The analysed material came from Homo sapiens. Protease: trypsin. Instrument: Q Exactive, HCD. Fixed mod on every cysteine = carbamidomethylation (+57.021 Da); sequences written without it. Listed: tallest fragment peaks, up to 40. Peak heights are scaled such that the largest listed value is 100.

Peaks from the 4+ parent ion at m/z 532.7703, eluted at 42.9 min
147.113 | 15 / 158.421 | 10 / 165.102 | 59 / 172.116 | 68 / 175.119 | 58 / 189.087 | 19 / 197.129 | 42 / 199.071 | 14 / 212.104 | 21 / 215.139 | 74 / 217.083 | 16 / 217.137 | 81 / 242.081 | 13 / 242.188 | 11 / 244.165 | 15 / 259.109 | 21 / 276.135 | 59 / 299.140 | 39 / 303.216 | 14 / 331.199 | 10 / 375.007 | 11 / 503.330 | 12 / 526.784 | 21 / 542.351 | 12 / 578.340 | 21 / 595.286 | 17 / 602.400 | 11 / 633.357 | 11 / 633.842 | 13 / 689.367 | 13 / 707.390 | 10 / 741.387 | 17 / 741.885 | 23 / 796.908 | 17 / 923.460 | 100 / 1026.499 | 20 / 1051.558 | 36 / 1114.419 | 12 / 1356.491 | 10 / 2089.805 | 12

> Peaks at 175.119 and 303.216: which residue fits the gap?
The two peaks differ by 128.097; this matches lysine (K), residue mass 128.095.

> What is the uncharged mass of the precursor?
Neutral mass = 4 × (m/z − 1.00728) = 2127.052 Da.

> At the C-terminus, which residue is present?
R (arginine).

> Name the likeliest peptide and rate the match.
FQELESETLKSEEFQKR (99%)

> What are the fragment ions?
y1 at 175.119, y2 at 303.216, y4 at 578.340, y5 at 707.390, y7 at 923.460, y8 at 1051.558, y10^2+ at 633.357, y12^2+ at 741.387, b2 at 276.135, y5-H2O at 689.367, y13-H2O^2+ at 796.908, b2-NH3 at 259.109, y12^2+ isotope at 741.885

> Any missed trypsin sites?
missed=2; after K10 and K16.